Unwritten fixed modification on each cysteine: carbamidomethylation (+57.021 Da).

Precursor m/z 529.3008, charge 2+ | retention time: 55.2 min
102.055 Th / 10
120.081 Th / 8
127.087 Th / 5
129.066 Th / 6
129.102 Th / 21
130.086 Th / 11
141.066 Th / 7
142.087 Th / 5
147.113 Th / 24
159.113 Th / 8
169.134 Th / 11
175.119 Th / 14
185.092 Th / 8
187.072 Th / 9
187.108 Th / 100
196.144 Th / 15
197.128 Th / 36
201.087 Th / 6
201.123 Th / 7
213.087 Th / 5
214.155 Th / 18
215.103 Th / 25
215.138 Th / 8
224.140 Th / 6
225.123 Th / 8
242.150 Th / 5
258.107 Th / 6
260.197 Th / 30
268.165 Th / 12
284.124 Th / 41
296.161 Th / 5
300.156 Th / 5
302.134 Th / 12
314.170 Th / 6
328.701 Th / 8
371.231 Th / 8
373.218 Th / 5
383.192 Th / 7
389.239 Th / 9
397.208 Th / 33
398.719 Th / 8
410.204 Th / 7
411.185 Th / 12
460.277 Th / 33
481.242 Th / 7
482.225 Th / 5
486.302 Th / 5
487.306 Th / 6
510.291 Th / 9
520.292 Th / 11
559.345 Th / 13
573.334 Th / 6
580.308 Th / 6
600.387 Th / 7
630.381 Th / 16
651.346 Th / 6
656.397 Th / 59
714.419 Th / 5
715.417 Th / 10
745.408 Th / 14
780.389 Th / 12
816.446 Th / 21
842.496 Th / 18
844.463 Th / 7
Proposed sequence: QLADAVAELK
Estimated probability: 0.99
Mass error: +5.2 ppm; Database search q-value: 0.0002; Protein match: Tax1-binding protein 1 (TAX1BP1, Q86VP1); Organism: Homo sapiens; Measured neutral mass: 1056.587 Da
Ion assignments: 102.055 is immonium E, 129.102 is y1-H2O, 130.086 is y1-NH3, 147.113 is y1, 214.155 is a2, 224.140 is b2-H2O, 225.123 is b2-NH3, 242.150 is b2, 258.107 is ADA internal, 260.197 is y2, 296.161 is b3-NH3, 300.156 is LAD internal, 314.170 is AEL internal, 371.231 is y3-H2O, 389.239 is y3, 410.204 is b4-H2O, 411.185 is b4-NH3, 460.277 is y4, 481.242 is b5-H2O, 482.225 is b5-NH3, 520.292 is precursor-H2O++, 559.345 is y5, 580.308 is b6-H2O, 630.381 is y6, 651.346 is b7-H2O, 745.408 is y7, 780.389 is b8-H2O, 816.446 is y8

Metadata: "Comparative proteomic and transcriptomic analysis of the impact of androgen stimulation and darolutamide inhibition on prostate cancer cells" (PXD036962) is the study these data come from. The analysed material came from Homo sapiens. Conditions of this sample: strain: VCaP; material: prostate cancer cell line. Protease used: trypsin. MS2 spectra: HCD, acquired on Q Exactive Plus.